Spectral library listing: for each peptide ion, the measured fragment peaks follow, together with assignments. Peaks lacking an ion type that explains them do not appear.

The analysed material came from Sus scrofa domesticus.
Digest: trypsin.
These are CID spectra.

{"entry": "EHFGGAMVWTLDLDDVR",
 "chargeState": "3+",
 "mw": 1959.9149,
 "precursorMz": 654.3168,
 "msms": [[732.351, 100, "y6"], [159.091, 100, "imm W"], [72.080, 86, "imm V"], [274.186, 68, "y2"], [829.366, 55, "b8"], [845.436, 45, "y7"], [86.095, 42, "imm L/I"], [730.295, 39, "b7"], [504.239, 37, "y4"], [946.483, 36, "y8"], [617.324, 30, "y5"], [104.051, 22, "imm M"], [267.107, 22, "b2"], [249.097, 18, "b2-H2O"], [1132.562, 18, "y9"], [175.118, 18, "y1"], [389.213, 16, "y3"], [74.060, 15, "imm T"], [288.132, 15, "WT internal"], [414.177, 15, "b3"], [1015.444, 15, "b9"], [648.301, 14, "parent-H2O+++"], [508.224, 13, "b9++"], [1098.476, 12, "b10-H2O"], [330.165, 11, "TLD internal"], [801.367, 10, "a8"], [566.790, 9, "y9++"]]}
Assignment confidence: 0.99